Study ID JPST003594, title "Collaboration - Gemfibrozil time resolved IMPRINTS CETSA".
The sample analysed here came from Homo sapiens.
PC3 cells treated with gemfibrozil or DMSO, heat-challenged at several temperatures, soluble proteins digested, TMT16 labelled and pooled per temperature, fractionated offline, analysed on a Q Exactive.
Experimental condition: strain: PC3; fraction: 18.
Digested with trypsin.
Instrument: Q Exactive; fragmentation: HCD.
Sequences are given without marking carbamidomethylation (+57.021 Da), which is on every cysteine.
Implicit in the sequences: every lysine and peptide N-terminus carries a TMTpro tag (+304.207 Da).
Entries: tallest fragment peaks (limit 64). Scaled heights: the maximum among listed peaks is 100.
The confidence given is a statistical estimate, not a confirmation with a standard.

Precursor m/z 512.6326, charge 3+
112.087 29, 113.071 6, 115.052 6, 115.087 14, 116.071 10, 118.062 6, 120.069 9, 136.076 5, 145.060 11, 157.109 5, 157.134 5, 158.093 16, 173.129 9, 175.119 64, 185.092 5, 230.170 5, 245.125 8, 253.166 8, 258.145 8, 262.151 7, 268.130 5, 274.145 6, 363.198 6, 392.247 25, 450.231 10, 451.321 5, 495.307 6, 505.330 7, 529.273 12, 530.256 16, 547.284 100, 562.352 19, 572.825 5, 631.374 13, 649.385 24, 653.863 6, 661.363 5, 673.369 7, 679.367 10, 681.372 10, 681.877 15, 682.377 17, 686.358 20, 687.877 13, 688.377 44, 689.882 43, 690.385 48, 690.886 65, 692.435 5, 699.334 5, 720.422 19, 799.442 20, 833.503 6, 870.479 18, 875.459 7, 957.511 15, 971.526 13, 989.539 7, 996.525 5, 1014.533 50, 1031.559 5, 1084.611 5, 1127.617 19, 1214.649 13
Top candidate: SLGSALRPSTSR (confidence 99%)
Molecular formula: C58[13C]7H115N19[15N]2O21; Theoretical neutral mass: 1534.8752 Da; Mass error: +0.5 ppm; Intensity explained: 57%; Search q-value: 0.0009; Observed mass: 1534.876 Da; Order taken from the database: none
Peak identities:
m/z 112.087: imm R-NH3
m/z 145.060: GS internal
m/z 157.109: y1-H2O
m/z 158.093: y1-NH3
m/z 175.119: y1
m/z 185.092: PS internal
m/z 245.125: y2-NH3
m/z 258.145: LGS internal
m/z 262.151: y2
m/z 274.145: y5(2+)
m/z 363.198: y3
m/z 392.247: b1
m/z 450.231: y4
m/z 495.307: b7(2+)
m/z 505.330: b2
m/z 529.273: y5-H2O
m/z 530.256: y5-NH3
m/z 547.284: y5
m/z 562.352: b3
m/z 572.825: y11(2+)
m/z 631.374: b4-H2O
m/z 649.385: b4
m/z 686.358: y6-NH3
m/z 720.422: b5
m/z 799.442: y7-NH3
m/z 833.503: b6
m/z 870.479: y8-NH3
m/z 957.511: y9-NH3
m/z 1014.533: y10-NH3
m/z 1031.559: y10
m/z 1127.617: y11-NH3